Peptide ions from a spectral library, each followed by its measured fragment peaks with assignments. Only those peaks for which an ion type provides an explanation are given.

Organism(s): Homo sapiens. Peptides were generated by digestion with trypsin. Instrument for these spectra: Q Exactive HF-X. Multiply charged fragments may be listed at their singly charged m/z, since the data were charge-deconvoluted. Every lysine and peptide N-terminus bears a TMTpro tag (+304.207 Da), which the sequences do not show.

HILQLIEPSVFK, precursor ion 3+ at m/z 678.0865
110.072 5 imm(H)
120.081 2 imm(F)
157.097 4 internal PS-CO
167.082 5 internal PS-H2O
185.092 6 internal PS
199.181 4 internal IL-CO
214.155 2 internal LQ-CO
221.640 4 b1++
227.175 2 internal IL
242.150 5 internal LQ
266.150 5 internal PSV-H2O
284.160 3 internal PSV
305.214 5 cleaved tag
355.234 3 internal ILQ
414.278 6 a1
442.274 43 b1
451.320 23 y1
527.362 6 a2
555.358 39 b2
598.389 33 y2
640.447 6 a3
668.442 45 b3
697.457 9 y3
768.506 15 a4
784.490 9 y4
796.500 100 b4
863.530 1 y5-H2O
881.542 24 y5
881.590 5 a5
909.584 28 b5
992.574 1 y6-H2O
1010.582 3 y6
1022.670 4 b6
1151.714 3 b7
Estimated confidence: 99%

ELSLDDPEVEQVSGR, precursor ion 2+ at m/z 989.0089
158.093 2 y1-NH3
175.119 6 y1
227.103 3 internal PE
302.146 1 y3-NH3
305.214 6 cleaved tag
319.172 2 y3
326.170 2 internal PEV
406.262 4 a1
418.241 2 y4
434.257 14 b1
455.214 2 internal PEVE
519.347 2 a2
546.300 7 y5
547.342 6 b2
583.273 2 internal PEVEQ
634.372 5 b3
675.342 3 y6
682.340 1 internal PEVEQV
729.448 1 b4-H2O
747.460 2 b4
774.410 3 y7
862.485 7 b5
959.503 1 b6-H2O
977.512 9 b6
978.515 10 b6 M+1
983.486 4 y9-NH3
1000.506 100 y9
1115.533 13 y10
1203.610 3 b8
1230.563 2 y11
1430.679 3 y13
Estimated confidence: 99%

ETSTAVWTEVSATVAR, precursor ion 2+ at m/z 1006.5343
158.092 2 y1-NH3
159.092 6 imm(W)
175.119 14 y1
229.130 2 y2-NH3
246.156 2 y2
305.214 3 cleaved tag
345.224 2 y3
406.262 5 a1
434.257 20 b1
446.272 3 y4
507.311 2 a2
517.312 2 y5
535.306 6 b2
604.342 5 y6
622.337 6 b3
695.390 2 a4
703.410 16 y7
705.374 3 b4-H2O
723.385 8 b4
766.428 2 a5
776.411 4 b5-H2O
794.423 18 b5
832.452 5 y8
893.491 26 b6
933.499 10 y9
1079.571 5 b7
1119.580 21 y10
1162.606 3 b8-H2O
1180.617 3 b8
1218.648 10 y11
1289.686 11 y12
1291.648 5 b9-H2O
1309.661 4 b9
1390.735 7 y13
1408.727 1 b10
1477.765 11 y14
1560.805 2 y15-H2O
1578.814 20 y15
2012.062 100 parent
Estimated confidence: 99%

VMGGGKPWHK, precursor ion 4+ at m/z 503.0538
110.072 71 imm(H)
159.092 9 imm(W)
256.145 21 internal PW-CO
284.140 11 internal PW
305.214 61 cleaved tag
324.145 4 internal WH
376.288 13 a1
379.220 6 y3-NH3++
404.283 49 b1
421.198 4 internal PWH
436.259 4 y4++
451.321 85 y1
535.325 17 b2
588.380 100 y2
592.345 21 b3
604.375 11 internal GGGK
649.367 11 b4
706.389 11 b5
774.460 15 y3
871.510 25 y4
1110.697 33 a6
1138.692 92 b6
Estimated confidence: 99%

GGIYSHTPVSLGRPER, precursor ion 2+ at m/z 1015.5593
175.119 14 y1
305.214 7 cleaved tag
401.215 5 y3
419.259 3 b2
504.347 2 a3
532.343 4 b3
695.406 5 b4
782.441 4 b5
891.503 2 a6
919.496 3 b6
993.548 12 y9-NH3
1006.553 10 parent-H2O++
1010.575 3 y9
1020.547 5 b7
1629.902 2 b13
1855.995 10 b15
2030.111 100 parent
Estimated confidence: 99%